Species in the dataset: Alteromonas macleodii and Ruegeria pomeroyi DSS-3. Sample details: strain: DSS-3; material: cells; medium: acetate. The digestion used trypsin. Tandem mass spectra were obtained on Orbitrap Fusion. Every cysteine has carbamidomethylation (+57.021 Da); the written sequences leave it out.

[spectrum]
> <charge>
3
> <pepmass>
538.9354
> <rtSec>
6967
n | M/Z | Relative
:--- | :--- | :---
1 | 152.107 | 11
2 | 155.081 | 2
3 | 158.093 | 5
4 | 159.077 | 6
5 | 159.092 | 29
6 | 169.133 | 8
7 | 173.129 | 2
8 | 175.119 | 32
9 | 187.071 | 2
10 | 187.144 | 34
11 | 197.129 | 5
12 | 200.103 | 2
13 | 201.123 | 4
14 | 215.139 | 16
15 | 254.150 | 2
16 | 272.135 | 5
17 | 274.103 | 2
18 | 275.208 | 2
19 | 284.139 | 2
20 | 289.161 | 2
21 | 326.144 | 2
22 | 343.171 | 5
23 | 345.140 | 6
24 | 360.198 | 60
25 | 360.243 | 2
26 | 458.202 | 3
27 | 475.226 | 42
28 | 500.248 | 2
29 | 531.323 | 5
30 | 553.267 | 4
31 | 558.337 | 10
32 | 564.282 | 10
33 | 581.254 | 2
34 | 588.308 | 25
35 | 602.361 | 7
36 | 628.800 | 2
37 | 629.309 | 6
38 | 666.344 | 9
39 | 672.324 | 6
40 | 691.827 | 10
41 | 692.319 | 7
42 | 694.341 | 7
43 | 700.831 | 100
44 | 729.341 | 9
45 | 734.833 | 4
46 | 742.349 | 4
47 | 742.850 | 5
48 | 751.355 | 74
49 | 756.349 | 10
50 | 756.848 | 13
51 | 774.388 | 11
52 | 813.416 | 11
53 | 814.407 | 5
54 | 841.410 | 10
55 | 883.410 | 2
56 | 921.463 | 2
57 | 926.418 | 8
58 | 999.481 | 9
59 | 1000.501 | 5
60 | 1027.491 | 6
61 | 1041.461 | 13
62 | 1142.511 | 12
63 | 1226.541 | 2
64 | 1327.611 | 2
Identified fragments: 175.119 = y(1)+ +R, 289.161 = y(2)+ +N, 360.198 = y(3)+ +A, 475.226 = y(4)+ +D, 588.308 = y(5)+ +L, 774.388 = y(6)+ +W, 921.463 = y(7)+ +F, 628.800 = y(10)++ +E[Cation:Na]AI, 672.324 = y(11)++ +S, 700.831 = y(12)++ +G, 751.355 = y(13)++ +T, 215.139 = b(2)+ +LT, 581.254 = b(6)+, 694.341 = b(7)+ +I, 841.410 = b(8)+ +F, 1027.491 = b(9)+ +W, 158.093 = y(1)-NH3+, 272.135 = y(2)-NH3+, 343.171 = y(3)-NH3+, 458.202 = y(4)-NH3+, 691.827 = y(12)-H2O++, 692.319 = y(12)-NH3++, 742.349 = y(13)-H2O++, 742.850 = y(13)-NH3++, 197.129 = b(2)-H2O+, 254.150 = b(3)-H2O+, 187.144 = a(2)+, 666.344 = a(7)+, 813.416 = a(8)+, 159.077 = internal TG, 187.071 = internal DA, 159.092 = imm W
Candidates, best first:
- LTGSEAIFWLDANR with a sodium ion in place of a proton (+21.982 Da) (unlocalised) | 90%
Protein match: Isocitrate dehydrogenase [NADP] (icd, Q5LKR6); Residues: 479-492; Species: Ruegeria pomeroyi; Neutral mass: 1613.784 Da